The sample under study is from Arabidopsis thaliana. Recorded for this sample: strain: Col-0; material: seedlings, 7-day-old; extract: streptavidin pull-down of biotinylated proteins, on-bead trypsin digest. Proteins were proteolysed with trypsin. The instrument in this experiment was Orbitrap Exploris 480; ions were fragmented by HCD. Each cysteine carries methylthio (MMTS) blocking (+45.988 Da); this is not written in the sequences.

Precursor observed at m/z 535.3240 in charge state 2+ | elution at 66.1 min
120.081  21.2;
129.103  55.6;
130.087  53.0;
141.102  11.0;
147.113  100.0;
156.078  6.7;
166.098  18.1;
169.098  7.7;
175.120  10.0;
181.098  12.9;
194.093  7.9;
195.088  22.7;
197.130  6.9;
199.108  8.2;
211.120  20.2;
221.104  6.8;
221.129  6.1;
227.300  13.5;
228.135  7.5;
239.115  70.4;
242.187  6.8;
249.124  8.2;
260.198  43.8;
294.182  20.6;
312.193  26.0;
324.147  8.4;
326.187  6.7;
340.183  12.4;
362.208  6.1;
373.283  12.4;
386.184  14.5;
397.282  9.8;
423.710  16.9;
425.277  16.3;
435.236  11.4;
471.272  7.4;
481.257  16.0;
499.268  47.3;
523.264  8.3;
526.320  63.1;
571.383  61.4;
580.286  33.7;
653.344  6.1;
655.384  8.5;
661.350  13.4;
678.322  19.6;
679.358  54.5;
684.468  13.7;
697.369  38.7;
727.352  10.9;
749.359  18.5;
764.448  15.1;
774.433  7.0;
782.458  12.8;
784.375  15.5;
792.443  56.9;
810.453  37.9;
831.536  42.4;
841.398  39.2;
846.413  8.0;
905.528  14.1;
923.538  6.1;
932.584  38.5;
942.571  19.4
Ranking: {"HTFLPTLIK": "very high, 99%"}
Modifications: none
Formula: C52H84N12O12
Calculated mass: 1068.6332 Da
Error: +0.3 ppm
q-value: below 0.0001
Peak assignments:
120.081  21.2 <imm. F>;
129.103  55.6 <y1-H2O>;
130.087  53.0 <y1-NH3>;
141.102  11.0 <n/a>;
147.113  100.0 <y1>;
156.078  6.7 <n/a>;
166.098  18.1 <n/a>;
169.098  7.7 <n/a>;
175.120  10.0 <n/a>;
181.098  12.9 <int(PT-H2O)>;
194.093  7.9 <n/a>;
195.088  22.7 <n/a>;
197.130  6.9 <n/a>;
199.108  8.2 <int(PT)>;
211.120  20.2 <a2>;
221.104  6.8 <b2-H2O>;
221.129  6.1 <int(TF-CO)>;
227.300  13.5 <n/a>;
228.135  7.5 <n/a>;
239.115  70.4 <b2>;
242.187  6.8 <y2-H2O>;
249.124  8.2 <int(TF)>;
260.198  43.8 <y2>;
294.182  20.6 <int(LPT-H2O)>;
312.193  26.0 <int(LPT)>;
324.147  8.4 <n/a>;
326.187  6.7 <n/a>;
340.183  12.4 <b6-H2O++>;
362.208  6.1 <int(TFL)>;
373.283  12.4 <y3>;
386.184  14.5 <b3>;
397.282  9.8 <n/a>;
423.710  16.9 <n/a>;
425.277  16.3 <int(LPTL)>;
435.236  11.4 <n/a>;
471.272  7.4 <a4>;
481.257  16.0 <b4-H2O>;
499.268  47.3 <b4>;
523.264  8.3 <n/a>;
526.320  63.1 <precursor-H2O++>;
571.383  61.4 <y5>;
580.286  33.7 <n/a>;
653.344  6.1 <n/a>;
655.384  8.5 <n/a>;
661.350  13.4 <n/a>;
678.322  19.6 <n/a>;
679.358  54.5 <b6-H2O>;
684.468  13.7 <y6>;
697.369  38.7 <b6>;
727.352  10.9 <n/a>;
749.359  18.5 <n/a>;
764.448  15.1 <n/a>;
774.433  7.0 <n/a>;
782.458  12.8 <a7>;
784.375  15.5 <n/a>;
792.443  56.9 <b7-H2O>;
810.453  37.9 <b7>;
831.536  42.4 <y7>;
841.398  39.2 <n/a>;
846.413  8.0 <n/a>;
905.528  14.1 <b8-H2O>;
923.538  6.1 <b8>;
932.584  38.5 <y8>;
942.571  19.4 <n/a>